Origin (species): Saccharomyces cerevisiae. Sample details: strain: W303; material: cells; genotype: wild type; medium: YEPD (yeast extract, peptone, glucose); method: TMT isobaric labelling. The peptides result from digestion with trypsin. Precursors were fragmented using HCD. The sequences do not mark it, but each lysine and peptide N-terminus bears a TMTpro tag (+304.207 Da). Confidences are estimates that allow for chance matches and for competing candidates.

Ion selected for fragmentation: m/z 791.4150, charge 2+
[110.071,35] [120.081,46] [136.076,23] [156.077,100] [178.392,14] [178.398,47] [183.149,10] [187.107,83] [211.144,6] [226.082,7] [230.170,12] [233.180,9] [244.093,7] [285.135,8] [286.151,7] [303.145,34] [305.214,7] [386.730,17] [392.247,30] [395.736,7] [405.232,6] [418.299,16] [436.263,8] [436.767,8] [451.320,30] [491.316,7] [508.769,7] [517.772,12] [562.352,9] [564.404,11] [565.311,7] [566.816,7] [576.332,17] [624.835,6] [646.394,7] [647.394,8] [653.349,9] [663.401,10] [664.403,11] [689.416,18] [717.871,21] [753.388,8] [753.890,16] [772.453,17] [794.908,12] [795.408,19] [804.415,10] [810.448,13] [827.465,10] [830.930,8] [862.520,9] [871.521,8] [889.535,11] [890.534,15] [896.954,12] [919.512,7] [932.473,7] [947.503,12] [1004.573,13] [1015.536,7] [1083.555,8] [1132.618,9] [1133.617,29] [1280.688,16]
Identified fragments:
y1+	156.08
F immonium	120.08
H immonium	110.07
y2+	303.15
b1+	392.25
b4+	689.42
b5-H2O+	772.45
b3+	576.33
b6+	889.54
b8+	1132.62
b6-H2O+	871.52
y2-H2O+	285.14
tag ion	305.21
Proposed peptide: SPSITVNEFFH
Posterior probability: 0.99
Modifications: only the fixed ones
Theoretical neutral mass: 1580.8159 Da
Error: -0.3 ppm
Measured neutral mass: 1580.815 Da
Order taken from the database: P2-S3, T5-V6, N7-E8